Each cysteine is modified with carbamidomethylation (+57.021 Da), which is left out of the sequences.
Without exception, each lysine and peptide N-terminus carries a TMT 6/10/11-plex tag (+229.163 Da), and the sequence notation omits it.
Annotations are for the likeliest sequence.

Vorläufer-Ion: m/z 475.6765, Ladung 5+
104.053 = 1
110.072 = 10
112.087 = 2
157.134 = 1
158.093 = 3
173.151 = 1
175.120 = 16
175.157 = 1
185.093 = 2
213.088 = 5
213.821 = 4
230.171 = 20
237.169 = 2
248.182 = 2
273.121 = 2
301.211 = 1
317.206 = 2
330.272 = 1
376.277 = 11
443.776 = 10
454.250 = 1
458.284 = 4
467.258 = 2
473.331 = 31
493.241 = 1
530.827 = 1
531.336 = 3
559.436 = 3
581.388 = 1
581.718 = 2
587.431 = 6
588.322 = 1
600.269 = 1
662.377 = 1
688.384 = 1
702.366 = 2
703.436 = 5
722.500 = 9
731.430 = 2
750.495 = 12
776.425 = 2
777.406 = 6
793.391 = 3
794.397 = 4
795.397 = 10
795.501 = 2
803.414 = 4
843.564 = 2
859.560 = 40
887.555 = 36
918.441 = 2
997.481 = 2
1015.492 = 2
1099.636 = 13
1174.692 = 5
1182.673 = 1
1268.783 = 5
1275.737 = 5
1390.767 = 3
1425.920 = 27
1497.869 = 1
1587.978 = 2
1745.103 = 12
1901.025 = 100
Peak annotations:
  376.277 y1 +K
  473.331 y2 +P
  237.169 y2^2
  530.827 y5^2 +KDD
  1174.692 y6 +N
  1275.737 y7 +T
  1390.767 y8 +D
  587.431 b1 +K
  750.495 b2 +Y
  887.555 b3 +H
  1099.636 b5 +PD
  1182.673 b6-H2O
  559.436 a1
  722.500 a2
  859.560 a3
  588.322 internal KDD
  688.384 internal DTNK
  702.366 internal NKDD
  110.072 Imm-H
  230.171 whole tag
Peptide candidates:
1) KYHPDTNKDDPK 99%
Theoretical neutral mass: 2373.3464 Da
Intensity explained: 44%
Bond coverage: 9 of 11
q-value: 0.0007
Protein match: DnaJ homolog subfamily A member 3, mitochondrial (DNAJA3, Q96EY1)
Taxon: Homo sapiens

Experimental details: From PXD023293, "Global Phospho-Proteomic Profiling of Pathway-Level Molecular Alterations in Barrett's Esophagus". Biological source: Homo sapiens. Recorded for this sample: material: esophageal biopsy; multiplexed: Barrett's esophagus, paired adjacent normal and non-Barrett's control biopsies. Peptides were produced with trypsin as the protease. The spectra were recorded on Q Exactive HF-X. Fragment m/z values are singly charged equivalents where a charge could be assigned, and as recorded otherwise.